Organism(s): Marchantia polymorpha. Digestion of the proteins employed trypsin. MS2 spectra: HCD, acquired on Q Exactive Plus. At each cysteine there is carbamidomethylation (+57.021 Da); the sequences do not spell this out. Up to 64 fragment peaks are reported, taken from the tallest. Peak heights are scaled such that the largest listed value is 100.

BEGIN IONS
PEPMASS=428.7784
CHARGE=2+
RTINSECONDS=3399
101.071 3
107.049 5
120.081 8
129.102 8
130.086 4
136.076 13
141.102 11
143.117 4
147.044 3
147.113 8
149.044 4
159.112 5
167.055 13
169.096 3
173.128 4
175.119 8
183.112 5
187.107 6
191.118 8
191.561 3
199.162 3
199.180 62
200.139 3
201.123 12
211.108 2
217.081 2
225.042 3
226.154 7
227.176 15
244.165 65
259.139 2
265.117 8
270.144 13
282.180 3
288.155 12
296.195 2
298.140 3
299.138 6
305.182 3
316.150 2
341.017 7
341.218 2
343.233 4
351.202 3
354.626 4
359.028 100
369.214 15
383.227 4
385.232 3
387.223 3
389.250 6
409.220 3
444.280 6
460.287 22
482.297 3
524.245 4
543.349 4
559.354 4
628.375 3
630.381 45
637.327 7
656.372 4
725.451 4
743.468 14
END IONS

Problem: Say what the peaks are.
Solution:
y1-H2O: 129.102
y1-NH3: 130.086
y1: 147.113
a2: 199.180
y2-H2O: 226.154
b2: 227.176
y2: 244.165
int(SVT-H2O): 270.144
int(SVT): 288.155
b3-H2O: 296.195
y3: 343.233
int(SVTV): 387.223
y4: 444.280
y5: 543.349
y6: 630.381
y7-H2O: 725.451
y7: 743.468

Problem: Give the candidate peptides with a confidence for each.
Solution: ILSVTVPK (prob. 0.99)